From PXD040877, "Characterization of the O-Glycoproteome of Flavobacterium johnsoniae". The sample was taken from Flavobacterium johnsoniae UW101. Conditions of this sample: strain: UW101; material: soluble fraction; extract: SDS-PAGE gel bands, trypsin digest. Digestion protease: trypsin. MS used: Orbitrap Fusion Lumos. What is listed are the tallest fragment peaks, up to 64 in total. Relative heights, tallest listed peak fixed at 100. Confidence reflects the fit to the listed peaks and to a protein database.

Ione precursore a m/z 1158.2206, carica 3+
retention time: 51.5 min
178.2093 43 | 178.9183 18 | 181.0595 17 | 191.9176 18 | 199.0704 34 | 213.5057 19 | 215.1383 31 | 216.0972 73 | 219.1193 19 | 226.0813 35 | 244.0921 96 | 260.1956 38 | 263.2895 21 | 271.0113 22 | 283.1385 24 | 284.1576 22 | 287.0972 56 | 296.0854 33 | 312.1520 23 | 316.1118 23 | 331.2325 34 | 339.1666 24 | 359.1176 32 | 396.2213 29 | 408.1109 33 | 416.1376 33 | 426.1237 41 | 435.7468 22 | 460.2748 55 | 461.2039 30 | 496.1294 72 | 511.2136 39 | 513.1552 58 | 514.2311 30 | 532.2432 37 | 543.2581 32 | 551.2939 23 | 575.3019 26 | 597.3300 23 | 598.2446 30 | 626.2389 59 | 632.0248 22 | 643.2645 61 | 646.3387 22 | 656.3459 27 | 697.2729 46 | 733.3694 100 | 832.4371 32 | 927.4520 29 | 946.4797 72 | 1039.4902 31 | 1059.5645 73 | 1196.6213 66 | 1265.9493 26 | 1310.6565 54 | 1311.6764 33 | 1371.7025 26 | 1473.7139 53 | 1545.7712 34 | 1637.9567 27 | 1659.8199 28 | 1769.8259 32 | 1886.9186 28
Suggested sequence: NEDGNLAGATISMLEAVQNAYNHLNVSADEALK
Conf.: secure, 99%
Not ruled out: none close
Mods: none; Monoisotopic mass: 3471.6576 Da; Error: -5.1 ppm; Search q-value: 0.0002; From protein: Candidate N-acetylglucosamine-6-phosphate deacetylase Carbohydrate esterase family 9 (Fjoh_3974, A5FCT2); Position in protein: 297-329; Protein's organism: Flavobacterium johnsoniae; Observed mass: 3471.640 Da; Order not shown by the fragments: N1-E2, N5-L6, A7-A20, L32-K33
Fragment annotation:
178.2093 43 [unknown] | 178.9183 18 [unknown] | 181.0595 17 [unknown] | 191.9176 18 [unknown] | 199.0704 34 [unknown] | 213.5057 19 [unknown] | 215.1383 31 [int. TI] | 216.0972 73 [a2] | 219.1193 19 [unknown] | 226.0813 35 [b2-H2O] | 244.0921 96 [b2] | 260.1956 38 [y2] | 263.2895 21 [unknown] | 271.0113 22 [unknown] | 283.1385 24 [unknown] | 284.1576 22 [unknown] | 287.0972 56 [int. DGN] | 296.0854 33 [unknown] | 312.1520 23 [unknown] | 316.1118 23 [int. ADE] | 331.2325 34 [y3] | 339.1666 24 [unknown] | 359.1176 32 [b3] | 396.2213 29 [unknown] | 408.1109 33 [unknown] | 416.1376 33 [b4] | 426.1237 41 [unknown] | 435.7468 22 [unknown] | 460.2748 55 [y4] | 461.2039 30 [int. SMLE] | 496.1294 72 [unknown] | 511.2136 39 [unknown] | 513.1552 58 [b5-NH3] | 514.2311 30 [unknown] | 532.2432 37 [unknown] | 543.2581 32 [unknown] | 551.2939 23 [unknown] | 575.3019 26 [y5] | 597.3300 23 [unknown] | 598.2446 30 [unknown] | 626.2389 59 [b6-NH3] | 632.0248 22 [unknown] | 643.2645 61 [b6] | 646.3387 22 [y6] | 656.3459 27 [unknown] | 697.2729 46 [b7-NH3] | 733.3694 100 [y7] | 832.4371 32 [y8] | 927.4520 29 [unknown] | 946.4797 72 [y9] | 1039.4902 31 [unknown] | 1059.5645 73 [y10] | 1196.6213 66 [y11] | 1265.9493 26 [unknown] | 1310.6565 54 [y12] | 1311.6764 33 [unknown] | 1371.7025 26 [unknown] | 1473.7139 53 [y13] | 1545.7712 34 [unknown] | 1637.9567 27 [unknown] | 1659.8199 28 [unknown] | 1769.8259 32 [y16-NH3] | 1886.9186 28 [unknown]